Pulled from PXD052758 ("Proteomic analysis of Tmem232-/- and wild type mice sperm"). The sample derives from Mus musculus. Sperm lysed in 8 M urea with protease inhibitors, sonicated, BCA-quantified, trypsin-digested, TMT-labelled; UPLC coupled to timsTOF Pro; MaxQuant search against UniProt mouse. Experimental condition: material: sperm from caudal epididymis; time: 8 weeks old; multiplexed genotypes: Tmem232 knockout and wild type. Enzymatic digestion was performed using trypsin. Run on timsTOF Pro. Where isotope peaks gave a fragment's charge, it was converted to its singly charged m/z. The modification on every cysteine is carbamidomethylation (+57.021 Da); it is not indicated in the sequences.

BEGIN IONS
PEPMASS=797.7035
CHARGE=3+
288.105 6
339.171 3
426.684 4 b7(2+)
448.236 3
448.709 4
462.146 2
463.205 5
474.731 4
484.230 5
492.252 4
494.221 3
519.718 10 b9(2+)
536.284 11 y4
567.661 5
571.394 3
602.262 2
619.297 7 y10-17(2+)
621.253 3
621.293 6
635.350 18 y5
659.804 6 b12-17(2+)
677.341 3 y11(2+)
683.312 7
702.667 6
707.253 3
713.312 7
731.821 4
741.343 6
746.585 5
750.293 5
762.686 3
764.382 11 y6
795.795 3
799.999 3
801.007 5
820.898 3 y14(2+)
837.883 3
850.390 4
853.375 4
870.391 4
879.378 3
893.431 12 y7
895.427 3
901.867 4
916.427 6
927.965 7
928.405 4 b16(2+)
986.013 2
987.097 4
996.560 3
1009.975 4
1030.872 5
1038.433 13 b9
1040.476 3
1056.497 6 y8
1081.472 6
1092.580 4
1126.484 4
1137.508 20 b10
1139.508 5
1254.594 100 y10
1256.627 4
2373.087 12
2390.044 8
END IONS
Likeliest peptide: KSEQYDTADVPTYEEVTPYR
Match confidence: 0.90
Modified residues: none; Calculated monoisotopic mass: 2390.0914 Da; Explained intensity: 51%; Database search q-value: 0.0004; Species: Mus musculus; Measured neutral mass: 2390.089 Da